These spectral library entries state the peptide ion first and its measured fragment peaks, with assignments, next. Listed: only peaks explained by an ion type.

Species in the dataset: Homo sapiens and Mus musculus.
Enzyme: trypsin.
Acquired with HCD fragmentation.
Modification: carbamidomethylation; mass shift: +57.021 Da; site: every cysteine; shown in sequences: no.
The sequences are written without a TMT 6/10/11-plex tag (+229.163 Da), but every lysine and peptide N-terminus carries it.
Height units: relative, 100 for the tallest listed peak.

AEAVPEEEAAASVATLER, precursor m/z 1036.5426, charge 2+
BEGIN PEAKS
{175.118, 16%} [y1]
{227.101, 6%} [internal-PE]
{230.169, 36%} [tag ion]
{273.212, 14%} [a1]
{287.131, 2%} [y2-NH3]
{301.206, 17%} [b1]
{304.160, 3%} [y2]
{356.144, 7%} [internal-PEE]
{402.254, 7%} [a2]
{417.244, 3%} [y3]
{430.249, 56%} [b2]
{473.291, 22%} [a3]
{485.186, 10%} [internal-PEEE]
{500.285, 4%} [y4-H2O]
{501.286, 100%} [b3]
{556.225, 6%} [internal-PEEEA]
{572.360, 21%} [a4]
{589.328, 4%} [y5]
{600.354, 62%} [b4]
{627.256, 6%} [internal-PEEEAA]
{688.395, 5%} [y6]
{775.429, 5%} [y7]
{826.440, 5%} [b6]
{846.468, 5%} [y8]
{917.495, 4%} [y9]
{955.483, 4%} [b7]
{988.540, 12%} [y10]
{1027.536, 5%} [precursor-H2O^2]
{1117.580, 10%} [y11]
{1226.615, 3%} [b10]
{1246.624, 12%} [y12]
{1375.673, 5%} [y13]
{1454.694, 4%} [y14-H2O]
{1472.718, 92%} [y14]
{1571.786, 9%} [y15]
{1642.815, 10%} [y16]
{1771.859, 6%} [y17]
END PEAKS
Assignment confidence: 0.99

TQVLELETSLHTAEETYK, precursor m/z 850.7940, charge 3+
BEGIN PEAKS
{110.071, 71%} [Imm-H]
{230.169, 51%} [tag ion]
{239.113, 25%} [internal-HT]
{243.133, 16%} [internal-LE]
{251.149, 10%} [internal-LH]
{331.217, 13%} [b1]
{376.275, 50%} [y1]
{459.276, 26%} [b2]
{530.350, 9%} [a3]
{539.338, 37%} [y2]
{558.344, 47%} [b3]
{595.305, 24%} [y8-H2O^2]
{604.311, 17%} [y8^2]
{640.385, 46%} [y3]
{671.427, 45%} [b4]
{740.913, 12%} [b11^2]
{741.413, 19%} [b11^2 iso1]
{751.416, 6%} [y4-H2O]
{769.428, 45%} [y4]
{782.433, 14%} [b12-H2O^2]
{791.438, 17%} [b12^2]
{791.939, 18%} [b12^2 iso1]
{800.470, 100%} [b5]
{817.942, 7%} [b13-H2O^2]
{845.123, 38%} [precursor-NH3^3]
{880.462, 6%} [y5-H2O]
{898.470, 36%} [y5]
{913.553, 40%} [b6]
{969.506, 69%} [y6]
{1042.594, 39%} [b7]
{1052.542, 10%} [y7-H2O]
{1070.554, 73%} [y7]
{1125.638, 7%} [b8-H2O]
{1143.644, 17%} [b8]
{1189.609, 13%} [y8-H2O]
{1207.615, 21%} [y8]
{1212.665, 31%} [b9-H2O]
{1230.676, 18%} [b9]
{1231.683, 18%} [b9 iso1]
{1325.747, 27%} [b10-H2O]
{1343.763, 9%} [b10]
END PEAKS
Assignment confidence: 0.99